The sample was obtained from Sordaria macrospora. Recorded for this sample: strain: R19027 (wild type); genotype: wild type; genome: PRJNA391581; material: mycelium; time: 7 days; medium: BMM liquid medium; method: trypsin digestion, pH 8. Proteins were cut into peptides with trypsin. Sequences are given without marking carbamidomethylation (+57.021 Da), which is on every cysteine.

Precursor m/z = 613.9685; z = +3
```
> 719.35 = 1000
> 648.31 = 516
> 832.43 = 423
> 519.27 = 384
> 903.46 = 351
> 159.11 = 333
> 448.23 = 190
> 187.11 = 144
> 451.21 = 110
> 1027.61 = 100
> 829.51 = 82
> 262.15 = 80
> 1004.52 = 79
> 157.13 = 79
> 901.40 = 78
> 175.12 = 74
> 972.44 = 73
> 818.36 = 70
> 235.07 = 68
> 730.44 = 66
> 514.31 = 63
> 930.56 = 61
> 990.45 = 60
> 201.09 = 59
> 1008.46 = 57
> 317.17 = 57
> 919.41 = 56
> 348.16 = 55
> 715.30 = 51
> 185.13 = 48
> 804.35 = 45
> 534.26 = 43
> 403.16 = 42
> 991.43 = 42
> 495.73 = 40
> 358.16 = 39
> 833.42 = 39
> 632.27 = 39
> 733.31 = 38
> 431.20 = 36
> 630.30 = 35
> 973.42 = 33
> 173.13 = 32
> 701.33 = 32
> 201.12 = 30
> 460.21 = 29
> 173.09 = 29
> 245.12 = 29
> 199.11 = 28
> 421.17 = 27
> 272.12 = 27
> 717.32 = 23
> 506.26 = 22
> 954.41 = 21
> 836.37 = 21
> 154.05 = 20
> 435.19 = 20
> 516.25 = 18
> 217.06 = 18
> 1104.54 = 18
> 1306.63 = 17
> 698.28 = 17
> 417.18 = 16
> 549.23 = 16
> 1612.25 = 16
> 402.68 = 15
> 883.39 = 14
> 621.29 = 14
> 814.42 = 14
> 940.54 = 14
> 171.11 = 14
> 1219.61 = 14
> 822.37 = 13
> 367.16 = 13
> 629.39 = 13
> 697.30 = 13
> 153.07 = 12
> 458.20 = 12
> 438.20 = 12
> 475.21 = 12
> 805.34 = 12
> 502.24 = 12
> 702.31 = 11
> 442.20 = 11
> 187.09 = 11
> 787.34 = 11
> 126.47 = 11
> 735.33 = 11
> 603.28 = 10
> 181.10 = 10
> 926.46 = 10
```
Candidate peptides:
1. SVSM(+15.99)LSNTTAIAEAWSR, 0.99
Share of listed intensity explained: 76%
Backbone bonds with an ion: 14 of 16
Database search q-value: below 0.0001
Protein match: Tubulin alpha chain (SMACR_04628, A0A8S9A4Y9)
Protein positions: 380-396
Observed mass: 1838.884 Da
Stretches of unproven order: S1-V2, S3-M4
Marked peaks: 175.12 = y1, 262.15 = y2, 448.23 = y3, 519.27 = y4, 648.31 = y5, 719.35 = y6, 832.43 = y7, 903.46 = y8, 1004.52 = y9, 1219.61 = y11, 1306.63 = y12, 187.11 = b2, 421.17 = b4, 534.26 = b5, 621.29 = b6, 735.33 = b7, 836.37 = b8, 1008.46 = b10, 245.12 = y2-NH3, 431.20 = y3-NH3, 502.24 = y4-NH3, 630.30 = y5-H2O, 701.33 = y6-H2O, 814.42 = y7-H2O, 403.16 = b4-H2O, 516.25 = b5-H2O, 603.28 = b6-H2O, 717.32 = b7-H2O, 818.36 = b8-H2O, 919.41 = b9-H2O, 990.45 = b10-H2O, 991.43 = b10-NH3, 159.11 = a2, 506.26 = a5, 157.13 = internal AI-CO, 173.09 = internal TA, 185.13 = internal AI, 201.09 = internal AE, 217.06 = internal SM(+15.99)-H2O, 235.07 = internal SM(+15.99), 272.12 = internal AEA, 348.16 = internal SM(+15.99)L, 435.19 = internal SM(+15.99)LS, 458.20 = internal AEAW
Likely co-fragmented peptide: VTPTVTDIIIR, 2+, precursor 614.37. Ions: 201.12 = b2, 629.39 = y5, 730.44 = y6, 829.51 = y7, 930.56 = y8, 1027.61 = y9